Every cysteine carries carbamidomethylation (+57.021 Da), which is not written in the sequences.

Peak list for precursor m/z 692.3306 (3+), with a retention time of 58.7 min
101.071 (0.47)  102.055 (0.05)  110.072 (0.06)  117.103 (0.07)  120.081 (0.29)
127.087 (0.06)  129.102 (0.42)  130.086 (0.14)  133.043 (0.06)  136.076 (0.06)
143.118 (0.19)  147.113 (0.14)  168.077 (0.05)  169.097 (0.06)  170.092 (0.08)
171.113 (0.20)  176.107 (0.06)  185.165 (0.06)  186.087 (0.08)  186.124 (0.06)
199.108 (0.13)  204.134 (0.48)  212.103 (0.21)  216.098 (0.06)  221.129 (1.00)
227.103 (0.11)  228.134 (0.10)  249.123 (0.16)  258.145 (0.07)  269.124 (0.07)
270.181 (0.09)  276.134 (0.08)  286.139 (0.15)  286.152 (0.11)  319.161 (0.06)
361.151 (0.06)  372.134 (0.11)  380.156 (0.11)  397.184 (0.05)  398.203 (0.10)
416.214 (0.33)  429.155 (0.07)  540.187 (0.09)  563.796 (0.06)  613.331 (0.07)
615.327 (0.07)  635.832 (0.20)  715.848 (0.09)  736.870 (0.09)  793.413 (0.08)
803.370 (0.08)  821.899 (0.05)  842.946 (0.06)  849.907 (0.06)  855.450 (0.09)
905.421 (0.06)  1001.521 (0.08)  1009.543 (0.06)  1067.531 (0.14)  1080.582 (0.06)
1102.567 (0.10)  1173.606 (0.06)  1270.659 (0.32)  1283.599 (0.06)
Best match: TFQGPNCPATCGRVLPDGK - 99%
PTMs: only the fixed ones
Chemical formula: C87H139N27O28S2
Calculated mass: 2073.9724 Da
Mass error: -1.2 ppm
Share of listed intensity explained: 64%
Bond coverage: 11 of 18
Taxon: Mus musculus
Precursor neutral mass: 2073.970 Da
Fragment assignments: 101.071 imm. Q, 120.081 imm. F, 129.102 y1-H2O, 130.086 y1-NH3, 133.043 imm. C(cam), 147.113 y1, 169.097 PA internal, 186.087 QG internal, 186.124 y2-H2O, 204.134 y2, 212.103 PN internal, 221.129 a2, 249.123 b2, 269.124 GPN internal, 276.134 FQ internal, 319.161 y3, 372.134 PNC internal, 397.184 QGPN internal, 398.203 y4-H2O, 416.214 y4, 429.155 GPNC internal, 635.832 y12++, 715.848 y13++, 849.907 y16++, 905.421 y17-NH3++, 1001.521 y9, 1102.567 y10, 1173.606 y11, 1270.659 y12

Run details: The sample is from Mus musculus. Sample conditions: fraction: SAX fraction pH 11. Peptides were generated by digestion with trypsin. Fragmented using HCD.